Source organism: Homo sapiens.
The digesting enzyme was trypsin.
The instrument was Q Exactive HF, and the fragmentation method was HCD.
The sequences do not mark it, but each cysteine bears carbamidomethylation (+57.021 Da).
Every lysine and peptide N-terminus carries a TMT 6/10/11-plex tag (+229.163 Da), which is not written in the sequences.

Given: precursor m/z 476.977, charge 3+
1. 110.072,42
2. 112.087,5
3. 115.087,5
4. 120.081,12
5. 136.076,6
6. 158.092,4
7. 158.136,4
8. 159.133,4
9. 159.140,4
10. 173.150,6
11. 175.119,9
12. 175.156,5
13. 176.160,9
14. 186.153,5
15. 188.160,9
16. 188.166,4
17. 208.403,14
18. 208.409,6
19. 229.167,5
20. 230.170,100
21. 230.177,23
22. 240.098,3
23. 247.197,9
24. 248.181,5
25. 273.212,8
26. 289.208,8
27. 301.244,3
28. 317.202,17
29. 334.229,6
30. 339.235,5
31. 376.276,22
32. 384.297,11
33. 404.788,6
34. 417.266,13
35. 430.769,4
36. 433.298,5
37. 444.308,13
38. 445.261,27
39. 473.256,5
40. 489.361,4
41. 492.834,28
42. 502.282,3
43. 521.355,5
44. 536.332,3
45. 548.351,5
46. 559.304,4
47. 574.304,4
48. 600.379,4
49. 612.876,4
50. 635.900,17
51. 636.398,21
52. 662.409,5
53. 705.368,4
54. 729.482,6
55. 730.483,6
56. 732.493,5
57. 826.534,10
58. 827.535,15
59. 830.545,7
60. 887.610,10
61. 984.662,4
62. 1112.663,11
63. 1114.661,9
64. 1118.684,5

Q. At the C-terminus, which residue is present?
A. K (lysine).

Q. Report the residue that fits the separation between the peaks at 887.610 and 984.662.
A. Peak-to-peak difference 97.052; matches proline (P), residue mass 97.053.

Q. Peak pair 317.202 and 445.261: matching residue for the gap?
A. Here the gap is 128.059, a match for glutamine (Q) with its residue mass of 128.059.

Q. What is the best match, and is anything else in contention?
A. SQPPGKK, probable

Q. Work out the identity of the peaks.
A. 230.170 [tag ion] | 289.208 [a1] | 317.202 [b1] | 376.276 [y1] | 417.266 [a2] | 444.308 [y4++] | 445.261 [b2] | 492.834 [y5++] | 548.351 [y6-NH3++] | 887.610 [y4] | 984.662 [y5]

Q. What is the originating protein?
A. BUD13 homolog (BUD13, Q9BRD0), residues 412 to 418.

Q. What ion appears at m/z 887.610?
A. m/z 887.610 corresponds to y4, i.e. the last 4 residues (PGKK), charge 1+.

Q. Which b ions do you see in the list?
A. b1 and b2.